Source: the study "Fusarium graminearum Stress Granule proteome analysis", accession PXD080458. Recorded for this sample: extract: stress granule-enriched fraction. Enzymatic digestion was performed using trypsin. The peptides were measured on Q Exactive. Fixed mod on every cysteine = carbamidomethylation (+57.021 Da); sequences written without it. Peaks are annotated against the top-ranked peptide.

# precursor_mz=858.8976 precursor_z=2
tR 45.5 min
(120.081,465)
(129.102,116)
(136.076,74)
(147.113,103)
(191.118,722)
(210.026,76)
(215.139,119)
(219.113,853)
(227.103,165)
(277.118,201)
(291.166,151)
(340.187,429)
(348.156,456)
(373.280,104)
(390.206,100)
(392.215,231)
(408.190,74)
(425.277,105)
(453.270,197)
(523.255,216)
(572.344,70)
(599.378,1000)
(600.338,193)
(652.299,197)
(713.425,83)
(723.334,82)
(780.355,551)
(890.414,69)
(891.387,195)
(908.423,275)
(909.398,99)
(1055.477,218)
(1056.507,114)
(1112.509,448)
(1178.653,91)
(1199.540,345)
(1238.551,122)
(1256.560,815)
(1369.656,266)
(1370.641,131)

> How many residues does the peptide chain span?
17 residues.

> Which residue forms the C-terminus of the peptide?
It is lysine (K).

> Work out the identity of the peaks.
m/z 120.081: F immonium
m/z 129.102: y1-H2O
m/z 147.113: y1
m/z 191.118: a2
m/z 219.113: b2
m/z 277.118: FE internal
m/z 291.166: y3
m/z 348.156: b3
m/z 390.206: FEL internal
m/z 392.215: y4
m/z 523.255: y5
m/z 652.299: y6
m/z 723.334: y7
m/z 780.355: y8
m/z 891.387: y9-NH3
m/z 908.423: y9
m/z 1055.477: y10
m/z 1112.509: y11
m/z 1199.540: y12
m/z 1238.551: y13-H2O
m/z 1256.560: y13
m/z 1369.656: y14

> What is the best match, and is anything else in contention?
AFELGSGFQGAEMTGSK, probability 99%

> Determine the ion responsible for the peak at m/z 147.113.
m/z 147.113, ion y1, the last residue (K), charge 1+.

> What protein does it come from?
chorismate synthase (FUG_LOCUS55162, A0A2H3G7P0, Gibberella zeae), residues 260 to 276.

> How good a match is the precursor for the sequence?
Using the theoretical m/z of 858.8985, one obtains an error of -1.1 ppm.

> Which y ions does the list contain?
y1, y3, y4, y5, y6, y7, y8, y9, y10, y11, y12, y13 and y14.